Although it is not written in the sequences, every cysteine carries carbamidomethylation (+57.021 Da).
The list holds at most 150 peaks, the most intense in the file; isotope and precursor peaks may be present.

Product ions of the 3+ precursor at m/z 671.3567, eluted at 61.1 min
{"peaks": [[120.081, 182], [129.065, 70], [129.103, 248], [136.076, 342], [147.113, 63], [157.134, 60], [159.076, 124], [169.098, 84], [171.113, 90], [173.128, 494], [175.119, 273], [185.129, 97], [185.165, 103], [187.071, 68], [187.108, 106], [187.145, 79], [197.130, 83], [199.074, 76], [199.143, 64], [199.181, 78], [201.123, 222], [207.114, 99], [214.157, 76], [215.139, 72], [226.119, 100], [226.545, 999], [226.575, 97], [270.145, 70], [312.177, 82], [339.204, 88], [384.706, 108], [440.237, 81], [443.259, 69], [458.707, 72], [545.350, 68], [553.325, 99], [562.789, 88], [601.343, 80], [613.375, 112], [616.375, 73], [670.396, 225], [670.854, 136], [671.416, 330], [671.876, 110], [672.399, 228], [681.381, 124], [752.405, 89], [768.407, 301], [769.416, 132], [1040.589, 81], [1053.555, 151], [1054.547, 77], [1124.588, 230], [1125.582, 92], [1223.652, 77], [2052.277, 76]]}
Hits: {"TVSPQLYVAN[Deamidated]GISGAIQHR": "95%"}
Modified residues: deamidation on N10 | Calculated mass: 2011.0487 Da | Error: -0.2 ppm | Intensity explained: 48% | Bond coverage: 10 of 18
Annotation: 175.12 y(1) +R | 312.18 y(2) +H | 440.24 y(3) +Q | 553.33 y(4) +I | 681.38 y(6) +GA | 768.41 y(7) +S | 384.71 y(7)^2 | 1053.56 y(10) +N[Deamidated]GI | 1124.59 y(11) +A | 562.79 y(11)^2 | 1223.65 y(12) +V | 201.12 b(2) +TV | 270.15 b(3)-H2O | 173.13 a(2) | 129.07 int(GA) | 157.13 int(AI-CO) | 159.08 int(AN[Deamidated]-CO) | 169.10 int(VS-H2O) | 171.11 int(VA) | 185.13 int(AI) | 187.07 int(AN[Deamidated]) | 187.11 int(VS) | 226.12 int(PQ) | 339.20 int(PQL) | 136.08 Imm-Y | 769.42 y(7) 13C | 1125.58 y(11) 13C

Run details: The protein sample was treated with trypsin for digestion. The peptide ions were fragmented by HCD; the mass spectrometer was Orbitrap Exploris 480.